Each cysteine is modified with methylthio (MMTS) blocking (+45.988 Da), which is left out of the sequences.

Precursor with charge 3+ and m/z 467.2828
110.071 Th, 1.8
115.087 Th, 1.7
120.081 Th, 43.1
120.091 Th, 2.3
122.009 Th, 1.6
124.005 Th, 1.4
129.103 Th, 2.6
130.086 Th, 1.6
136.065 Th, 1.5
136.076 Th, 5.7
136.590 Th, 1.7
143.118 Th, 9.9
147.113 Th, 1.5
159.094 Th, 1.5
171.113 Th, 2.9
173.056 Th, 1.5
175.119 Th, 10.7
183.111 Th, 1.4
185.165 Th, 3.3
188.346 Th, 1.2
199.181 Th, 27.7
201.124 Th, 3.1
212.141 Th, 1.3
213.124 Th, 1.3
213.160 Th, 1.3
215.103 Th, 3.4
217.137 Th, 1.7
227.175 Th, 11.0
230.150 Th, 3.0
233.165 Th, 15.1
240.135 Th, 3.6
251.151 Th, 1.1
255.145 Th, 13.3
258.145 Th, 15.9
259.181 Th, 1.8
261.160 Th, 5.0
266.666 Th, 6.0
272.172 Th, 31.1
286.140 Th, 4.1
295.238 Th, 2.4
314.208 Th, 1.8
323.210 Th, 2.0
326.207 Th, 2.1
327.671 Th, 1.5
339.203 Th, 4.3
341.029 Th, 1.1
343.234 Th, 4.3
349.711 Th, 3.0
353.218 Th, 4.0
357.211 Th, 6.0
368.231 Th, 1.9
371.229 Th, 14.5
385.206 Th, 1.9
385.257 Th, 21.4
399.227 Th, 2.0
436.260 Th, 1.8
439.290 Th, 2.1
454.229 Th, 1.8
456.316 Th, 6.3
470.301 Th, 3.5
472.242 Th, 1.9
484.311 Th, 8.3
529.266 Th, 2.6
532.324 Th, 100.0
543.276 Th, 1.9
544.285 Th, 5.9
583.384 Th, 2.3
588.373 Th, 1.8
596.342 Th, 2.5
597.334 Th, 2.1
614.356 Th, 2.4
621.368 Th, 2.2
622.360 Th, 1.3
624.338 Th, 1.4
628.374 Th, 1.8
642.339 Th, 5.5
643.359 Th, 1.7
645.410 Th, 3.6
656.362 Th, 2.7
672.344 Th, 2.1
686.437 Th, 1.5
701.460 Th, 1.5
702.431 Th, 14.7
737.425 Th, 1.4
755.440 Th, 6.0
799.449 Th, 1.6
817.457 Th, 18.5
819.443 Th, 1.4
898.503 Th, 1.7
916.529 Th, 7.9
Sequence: IISGIVDGIFLPR
ID confidence: 99%
Theoretical neutral mass: 1398.8235 Da
Bonds covered: 11 of 12
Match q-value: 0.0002
Measured neutral mass: 1398.827 Da
Peak annotations: immonium F = 120.081; y2++ = 136.590; int(GI-CO) = 143.118; int(GI) = 171.113; int(DG) = 173.056; y1 = 175.119; int(IS-H2O) = 183.111; int(IV-CO) = 185.165; a2 = 199.181; int(IS) = 201.124; int(IV) = 213.160; int(VD) = 215.103; b2 = 227.175; int(IF-CO) = 233.165; int(ISG-H2O) = 240.135; y2-NH3 = 255.145; int(ISG) = 258.145; int(IF) = 261.160; y4++ = 266.666; y2 = 272.172; int(DGI) = 286.140; b3 = 314.208; y5++ = 323.210; a4 = 343.234; b4-H2O = 353.218; int(SGIV) = 357.211; y3-NH3 = 368.231; b4 = 371.229; y3 = 385.257; a5 = 456.316; b5 = 484.311; y4 = 532.324; b6 = 583.384; y5-NH3 = 628.374; y5 = 645.410; y6 = 702.431; b8-H2O = 737.425; b8 = 755.440; y7-H2O = 799.449; y7 = 817.457; y8 = 916.529

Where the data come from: Organism of origin: Rattus norvegicus. Sample conditions: strain: BXH6 recombinant inbred; material: liver; genotype: Tuft1 nonsense mutant. Digestion of the proteins employed trypsin. Instrument: Orbitrap Exploris 480 (fragmentation by HCD).